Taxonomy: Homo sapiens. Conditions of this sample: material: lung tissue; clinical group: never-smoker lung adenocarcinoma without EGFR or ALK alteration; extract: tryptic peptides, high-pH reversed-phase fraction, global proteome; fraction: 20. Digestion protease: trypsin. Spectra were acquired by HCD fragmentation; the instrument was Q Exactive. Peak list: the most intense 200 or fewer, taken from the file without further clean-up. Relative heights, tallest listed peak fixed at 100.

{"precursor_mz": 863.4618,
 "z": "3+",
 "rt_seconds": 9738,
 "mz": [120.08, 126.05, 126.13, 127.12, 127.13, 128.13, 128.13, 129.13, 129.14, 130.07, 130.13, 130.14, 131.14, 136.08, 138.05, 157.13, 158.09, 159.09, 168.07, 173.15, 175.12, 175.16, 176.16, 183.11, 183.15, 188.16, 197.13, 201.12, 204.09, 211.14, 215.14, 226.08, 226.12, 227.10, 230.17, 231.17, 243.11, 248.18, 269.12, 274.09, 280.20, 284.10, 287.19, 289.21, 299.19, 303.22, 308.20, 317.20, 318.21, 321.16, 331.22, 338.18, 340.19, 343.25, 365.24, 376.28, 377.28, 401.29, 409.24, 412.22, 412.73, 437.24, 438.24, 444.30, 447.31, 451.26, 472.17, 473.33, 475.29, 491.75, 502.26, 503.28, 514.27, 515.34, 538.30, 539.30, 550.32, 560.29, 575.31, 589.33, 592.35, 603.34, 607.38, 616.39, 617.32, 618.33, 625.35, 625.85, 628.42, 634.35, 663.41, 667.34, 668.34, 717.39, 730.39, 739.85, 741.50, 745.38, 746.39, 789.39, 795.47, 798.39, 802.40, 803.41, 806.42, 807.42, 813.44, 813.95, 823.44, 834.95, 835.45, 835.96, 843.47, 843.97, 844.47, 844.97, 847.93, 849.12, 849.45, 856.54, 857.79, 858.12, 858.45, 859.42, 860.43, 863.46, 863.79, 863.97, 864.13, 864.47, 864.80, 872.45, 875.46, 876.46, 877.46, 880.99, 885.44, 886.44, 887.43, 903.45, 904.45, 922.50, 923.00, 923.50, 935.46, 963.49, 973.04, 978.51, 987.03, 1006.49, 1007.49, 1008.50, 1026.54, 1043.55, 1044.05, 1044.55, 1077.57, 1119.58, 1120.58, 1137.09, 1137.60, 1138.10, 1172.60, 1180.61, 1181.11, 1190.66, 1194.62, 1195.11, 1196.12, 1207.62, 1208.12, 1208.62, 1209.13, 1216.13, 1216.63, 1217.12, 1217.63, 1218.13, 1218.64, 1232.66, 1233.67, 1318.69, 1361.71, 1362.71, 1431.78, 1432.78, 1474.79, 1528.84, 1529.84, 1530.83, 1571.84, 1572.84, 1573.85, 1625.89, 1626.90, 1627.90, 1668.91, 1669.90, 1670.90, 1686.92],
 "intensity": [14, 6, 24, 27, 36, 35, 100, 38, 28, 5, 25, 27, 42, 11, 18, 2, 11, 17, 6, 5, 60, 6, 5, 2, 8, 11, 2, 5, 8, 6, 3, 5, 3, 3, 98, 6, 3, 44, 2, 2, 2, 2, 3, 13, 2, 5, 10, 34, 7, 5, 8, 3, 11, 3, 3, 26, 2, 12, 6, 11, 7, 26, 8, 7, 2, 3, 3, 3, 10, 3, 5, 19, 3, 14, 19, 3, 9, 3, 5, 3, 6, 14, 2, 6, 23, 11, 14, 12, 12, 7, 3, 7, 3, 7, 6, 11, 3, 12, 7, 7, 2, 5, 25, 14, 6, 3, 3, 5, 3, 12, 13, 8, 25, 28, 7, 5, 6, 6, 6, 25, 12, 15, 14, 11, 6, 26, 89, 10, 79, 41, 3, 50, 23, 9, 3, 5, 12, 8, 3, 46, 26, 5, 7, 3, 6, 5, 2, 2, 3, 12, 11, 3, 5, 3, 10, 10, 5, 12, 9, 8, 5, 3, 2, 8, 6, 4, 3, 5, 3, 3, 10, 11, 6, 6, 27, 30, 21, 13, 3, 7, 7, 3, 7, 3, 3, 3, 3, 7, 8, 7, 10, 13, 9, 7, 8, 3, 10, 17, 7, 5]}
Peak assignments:
128.13: tag reporter
230.17: cleaved tag
175.12: y1
903.45: b6
131.14: tag reporter
129.13: tag reporter
127.13: tag reporter
128.13: tag reporter
317.20: b1
843.97: y14++ M+1
129.14: tag reporter
127.12: tag reporter
130.14: tag reporter
863.46: prec+++
904.45: b6 M+1
437.24: internal-PPLE
843.47: y14++
130.13: tag reporter
802.40: b5
126.13: tag reporter
875.46: a6
617.32: b3
503.28: b2
538.30: y4
159.09: W immonium
1669.90: y14-NH3 M+1
858.12: prec-NH3+++ M+1
625.35: y10++
803.41: b5 M+1
858.45: prec-NH3+++ M+2
289.21: a1
835.45: y14-NH3++ M+1
1572.84: y13-NH3 M+1
885.44: b6-H2O
1006.49: y8-NH3
834.95: y14-NH3++
857.79: prec-NH3+++
745.38: b4
625.85: y10++ M+1
1119.58: y9-NH3
158.09: y1-NH3
618.33: b3 M+1
136.08: Y immonium
1007.49: y8-NH3 M+1
340.19: internal-PLE
412.22: y6++
1668.91: y14-NH3
475.29: a2
308.20: internal-PPL
1571.84: y13-NH3
1120.58: y9-NH3 M+1
876.46: a6 M+1
550.32: internal-PPLEL
1573.85: y13-NH3 M+2
835.96: y14-NH3++ M+2
438.24: internal-PPLE M+1
886.44: b6-H2O M+1
1232.66: y10-NH3
667.34: y5
1361.71: y11-NH3
844.47: y14++ M+2
717.39: a4
412.73: y6++ M+1
1233.67: y10-NH3 M+1
923.00: y16++ M+1
318.21: b1 M+1
746.39: b4 M+1
1670.90: y14-NH3 M+2
806.42: y6-NH3
231.17: cleaved tag M+1
935.46: y7-NH3
409.24: internal-TPPL
922.50: y16++
321.16: y2-NH3
844.97: y14++ M+3
451.26: y3
663.41: internal-PPLELL
823.44: y6
923.50: y16++ M+2
338.18: y2
1362.71: y11-NH3 M+1
589.33: a3
1474.79: y12-NH3
668.34: y5 M+1
807.42: y6-NH3 M+1
877.46: a6 M+2
1043.55: y18++
539.30: y4 M+1
1008.50: y8-NH3 M+2
560.29: y9-NH3++
Sequence: [TMT6plex]-SWNQGTPPLELLAERESLYR (confidence 0.99)
Mods: a TMT 6/10/11-plex tag on the N-terminus
Intensity explained: 59%
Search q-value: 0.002
Protein: [F-actin]-monooxygenase MICAL2 (MICAL2, O94851)
Residues: 427-446